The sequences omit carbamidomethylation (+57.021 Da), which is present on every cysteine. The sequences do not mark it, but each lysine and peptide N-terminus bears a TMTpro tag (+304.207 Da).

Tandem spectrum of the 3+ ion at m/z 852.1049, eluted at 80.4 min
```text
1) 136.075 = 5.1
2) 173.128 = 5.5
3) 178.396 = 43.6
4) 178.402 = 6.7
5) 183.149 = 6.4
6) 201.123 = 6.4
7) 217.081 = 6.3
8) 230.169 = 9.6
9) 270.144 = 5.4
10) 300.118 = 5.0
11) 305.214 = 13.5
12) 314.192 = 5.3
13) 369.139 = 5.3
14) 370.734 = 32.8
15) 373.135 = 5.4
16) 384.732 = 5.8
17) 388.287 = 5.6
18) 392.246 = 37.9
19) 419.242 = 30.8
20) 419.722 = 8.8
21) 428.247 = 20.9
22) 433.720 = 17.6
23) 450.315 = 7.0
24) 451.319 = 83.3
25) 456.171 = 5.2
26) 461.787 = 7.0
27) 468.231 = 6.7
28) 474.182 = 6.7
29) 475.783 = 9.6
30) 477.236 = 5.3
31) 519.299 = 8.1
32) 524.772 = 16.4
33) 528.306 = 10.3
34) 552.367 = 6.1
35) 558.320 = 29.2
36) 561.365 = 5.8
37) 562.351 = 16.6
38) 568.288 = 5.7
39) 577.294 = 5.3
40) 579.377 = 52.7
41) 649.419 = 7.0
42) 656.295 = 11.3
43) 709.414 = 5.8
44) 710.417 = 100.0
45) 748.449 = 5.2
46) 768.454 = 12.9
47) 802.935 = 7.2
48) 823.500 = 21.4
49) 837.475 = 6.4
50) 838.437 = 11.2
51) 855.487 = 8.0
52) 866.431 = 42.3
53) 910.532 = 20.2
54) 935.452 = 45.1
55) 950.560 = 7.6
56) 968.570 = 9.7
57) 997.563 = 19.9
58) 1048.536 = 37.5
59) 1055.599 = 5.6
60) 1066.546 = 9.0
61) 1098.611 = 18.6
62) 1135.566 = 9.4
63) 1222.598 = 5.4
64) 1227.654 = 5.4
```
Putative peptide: SPS[Phospho]PISISSSETSSIMQK
Probability: 98%
Modifications: phosphorylation on S3 | Molecular formula: C93[13C]14H183N22[15N]4O40PS | Calculated mass: 2553.2894 Da | Explained intensity: 64% | Backbone bonds with an ion: 12 of 17 | From protein: Centrosome-associated protein 350 (CEP350, Q5VT06) | Residues: 1828-1845 | Taxon: Homo sapiens | Measured neutral mass: 2553.293 Da
Interpreted peaks: int IS-CO 173.128, int IS 201.123, int SE 217.081, intact tag 305.214, b_1+ 392.246, y_1+ 451.319, b_3-H3PO4+ 558.320, y_2-H2O+ 561.365, y_2-NH3+ 562.351, y_2+ 579.377, b_3+ 656.295, y_3+ 710.417, b_5-H3PO4+ 768.454, y_4+ 823.500, a_5+ 838.437, b_6-H3PO4+ 855.487, b_5+ 866.431, y_5+ 910.532, b_6-H2O+ 935.452, b_7-H3PO4+ 968.570, y_6+ 997.563, b_7-H2O+ 1048.536, b_8-H3PO4+ 1055.599, b_7+ 1066.546, y_7+ 1098.611, b_8-H2O+ 1135.566, b_9-H2O+ 1222.598, y_8+ 1227.654

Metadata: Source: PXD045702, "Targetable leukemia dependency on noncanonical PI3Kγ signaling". Species of origin: Homo sapiens. Recorded for this sample: extract: phosphopeptide enrichment (Fe-NTA). Digestion of the proteins employed trypsin. Mass spectrometer: Orbitrap Fusion Lumos. Fragmentation method: HCD.